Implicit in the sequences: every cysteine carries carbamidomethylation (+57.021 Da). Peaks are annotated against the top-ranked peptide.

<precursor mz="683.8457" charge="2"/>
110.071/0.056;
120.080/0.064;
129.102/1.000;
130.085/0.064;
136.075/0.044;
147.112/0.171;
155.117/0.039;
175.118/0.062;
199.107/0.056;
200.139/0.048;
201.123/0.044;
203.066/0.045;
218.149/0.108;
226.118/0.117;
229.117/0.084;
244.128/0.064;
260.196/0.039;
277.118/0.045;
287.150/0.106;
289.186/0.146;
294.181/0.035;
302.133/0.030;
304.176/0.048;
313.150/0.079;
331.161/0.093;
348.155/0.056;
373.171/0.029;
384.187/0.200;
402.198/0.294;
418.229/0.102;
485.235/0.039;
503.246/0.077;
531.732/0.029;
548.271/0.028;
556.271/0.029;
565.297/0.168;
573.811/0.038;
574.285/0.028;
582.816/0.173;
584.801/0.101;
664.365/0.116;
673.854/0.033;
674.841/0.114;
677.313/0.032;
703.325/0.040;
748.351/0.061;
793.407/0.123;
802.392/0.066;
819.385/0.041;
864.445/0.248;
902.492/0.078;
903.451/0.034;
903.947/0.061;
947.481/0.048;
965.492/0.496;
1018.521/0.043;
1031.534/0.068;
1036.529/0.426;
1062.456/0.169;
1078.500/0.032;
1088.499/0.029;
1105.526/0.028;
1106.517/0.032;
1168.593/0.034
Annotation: 129.102: y1-18 | 965.492: y9 | 1036.529: y10 | 402.198: b4 | 864.445: y8 | 384.187: b4-18 | 582.816: y11^2+ | 147.112: y1 | 565.297: y5 | 289.186: y3 | 793.407: y7 | 664.365: y6 | 674.841: prec-18^2+ | 218.149: y2 | 418.229: y4 | 331.161: b3 | 229.117: int(EV) | 313.150: b3-18 | 503.246: b5 | 802.392: b8 | 244.128: int(DK) | 120.080: F immonium | 130.085: y1-17 | 348.155: int(FEA) | 947.481: y9-18 | 200.139: y2-18 | 203.066: b2 | 277.118: int(FE) | 201.123: y2-17 | 1018.521: y10-18 | 703.325: b7 | 485.235: b5-18 | 573.811: y11-18^2+ | 1078.500: b10 | 302.133: int(TAE) | 373.171: int(ATAE) | 556.271: b6-18 | 574.285: b6 | 548.271: y5-17
Assignment: SDKATAEVFEAAK
P(correct): 0.99
Mods: none
Error: -0.6 ppm
Explained intensity: 78%
Backbone bonds with an ion: 11 of 12

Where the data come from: The specimen is from Prevotella intermedia ATCC 25611 = DSM 20706. The sample: strain: ATCC 25611; medium: brain-heart infusion and tryptic soy broth with hemin, vitamin K and cysteine; time: 24 h growth. Digestion of the proteins employed trypsin. These spectra were measured on Orbitrap Fusion Lumos.